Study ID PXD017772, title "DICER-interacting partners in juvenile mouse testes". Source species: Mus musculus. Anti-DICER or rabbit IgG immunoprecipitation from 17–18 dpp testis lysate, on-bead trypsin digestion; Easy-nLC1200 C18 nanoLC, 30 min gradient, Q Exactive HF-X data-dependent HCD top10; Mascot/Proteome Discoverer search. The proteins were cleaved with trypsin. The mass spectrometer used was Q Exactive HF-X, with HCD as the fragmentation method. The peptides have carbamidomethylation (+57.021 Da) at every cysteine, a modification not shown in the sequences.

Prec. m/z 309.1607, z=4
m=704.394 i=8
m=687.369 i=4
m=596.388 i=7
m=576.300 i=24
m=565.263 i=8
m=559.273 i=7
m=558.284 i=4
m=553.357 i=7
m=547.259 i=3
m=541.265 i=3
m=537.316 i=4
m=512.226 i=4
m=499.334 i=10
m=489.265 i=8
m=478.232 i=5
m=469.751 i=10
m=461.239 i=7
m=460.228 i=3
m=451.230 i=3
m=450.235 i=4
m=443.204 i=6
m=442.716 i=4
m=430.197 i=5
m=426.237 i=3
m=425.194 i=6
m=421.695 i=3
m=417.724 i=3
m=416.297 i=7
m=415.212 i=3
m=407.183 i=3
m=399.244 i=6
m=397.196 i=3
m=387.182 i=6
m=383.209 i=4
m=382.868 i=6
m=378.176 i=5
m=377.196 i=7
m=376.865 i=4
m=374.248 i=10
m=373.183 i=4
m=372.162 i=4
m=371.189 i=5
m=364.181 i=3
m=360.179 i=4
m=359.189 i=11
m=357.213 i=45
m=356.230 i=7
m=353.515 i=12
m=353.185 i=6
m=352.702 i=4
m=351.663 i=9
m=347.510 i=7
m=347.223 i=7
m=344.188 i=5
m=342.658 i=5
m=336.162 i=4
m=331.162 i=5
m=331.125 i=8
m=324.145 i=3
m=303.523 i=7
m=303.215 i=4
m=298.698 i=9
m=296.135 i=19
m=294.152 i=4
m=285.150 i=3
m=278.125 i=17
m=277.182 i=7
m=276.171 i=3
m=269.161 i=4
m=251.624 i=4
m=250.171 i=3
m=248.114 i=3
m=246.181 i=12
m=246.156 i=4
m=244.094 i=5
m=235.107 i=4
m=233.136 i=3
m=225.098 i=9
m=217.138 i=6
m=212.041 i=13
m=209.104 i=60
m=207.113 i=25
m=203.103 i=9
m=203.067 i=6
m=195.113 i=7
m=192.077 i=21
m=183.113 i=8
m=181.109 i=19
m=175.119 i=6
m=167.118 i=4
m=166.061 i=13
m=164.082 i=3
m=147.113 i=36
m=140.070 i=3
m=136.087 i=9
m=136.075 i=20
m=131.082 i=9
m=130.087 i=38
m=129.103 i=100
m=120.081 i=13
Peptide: SAHSFKSDQVK [0.99]
Mods: none
Chemical formula: C53H84N16O18
Calculated mass: 1232.6149 Da
Precursor mass error: -1.0 ppm
Explained intensity: 47%
Bond coverage: 9 of 10
Source protein: E3 ubiquitin-protein ligase TRIM33 (Trim33, Q99PP7)
Position in protein: 779-789
Organism: Mus musculus
Observed mass: 1232.614 Da
Stretches of unproven order: D8-Q9
Fragment matches:
immonium F 120.081
y1-H2O 129.103
y1-NH3 130.087
a2 131.082
y1 147.113
y2 246.181
b3-H2O 278.125
b3 296.135
internal SDQ 331.125
internal KSD 331.162
y6-NH3++ 344.188
y6++ 352.702
y3-H2O 356.230
y3-NH3 357.213
y9+++ 359.189
b7-H2O++ 364.181
b7++ 373.183
y10+++ 382.868
y7-NH3++ 417.724
b8-H2O++ 421.695
y7++ 426.237
internal AHSF 443.204
internal SFKS 450.235
y8-NH3++ 461.239
y8++ 469.751
internal FKSD 478.232
y4 489.265
b5-H2O 512.226
y5-H2O 558.284
y5-NH3 559.273
y5 576.300
y6-NH3 687.369
y6 704.394